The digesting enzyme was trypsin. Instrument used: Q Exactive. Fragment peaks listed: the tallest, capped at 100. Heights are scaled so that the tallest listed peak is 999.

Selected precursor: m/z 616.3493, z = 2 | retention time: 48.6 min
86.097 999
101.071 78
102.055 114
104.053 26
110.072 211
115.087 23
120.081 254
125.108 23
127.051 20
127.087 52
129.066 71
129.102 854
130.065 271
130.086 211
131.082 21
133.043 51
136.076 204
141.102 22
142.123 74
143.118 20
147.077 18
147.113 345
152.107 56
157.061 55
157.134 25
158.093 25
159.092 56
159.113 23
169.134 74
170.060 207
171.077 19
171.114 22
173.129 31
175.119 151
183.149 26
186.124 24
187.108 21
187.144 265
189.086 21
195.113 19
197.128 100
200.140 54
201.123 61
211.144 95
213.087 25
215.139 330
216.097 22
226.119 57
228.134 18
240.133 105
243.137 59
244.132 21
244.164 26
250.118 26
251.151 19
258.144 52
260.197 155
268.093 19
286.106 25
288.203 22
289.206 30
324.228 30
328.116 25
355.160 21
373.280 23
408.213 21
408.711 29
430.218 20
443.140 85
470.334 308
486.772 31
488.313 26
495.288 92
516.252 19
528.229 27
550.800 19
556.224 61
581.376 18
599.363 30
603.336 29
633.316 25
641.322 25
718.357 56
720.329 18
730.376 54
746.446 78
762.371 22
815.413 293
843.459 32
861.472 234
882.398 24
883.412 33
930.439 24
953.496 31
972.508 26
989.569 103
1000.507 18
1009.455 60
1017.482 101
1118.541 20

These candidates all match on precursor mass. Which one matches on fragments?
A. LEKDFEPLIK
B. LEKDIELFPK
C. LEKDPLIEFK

A. Matched b and y ions per candidate: 12 for A, 7 for B and 6 for C.

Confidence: 99%
Fragment annotation:
86.10  imm L/I
102.06  imm E
120.08  imm F
129.10  y1-H2O+
130.09  y1-NH3+
147.11  y1+
215.14  a2+
243.14  b2+
260.20  y2+
324.23  int PLI
373.28  y3+
430.22  b7++
470.33  y4+
486.77  y8-NH3++
495.29  y8++
550.80  y9-H2O++
746.45  y6+
762.37  b6+
843.46  y7-H2O+
861.47  y7+
972.51  b8+
989.57  y8+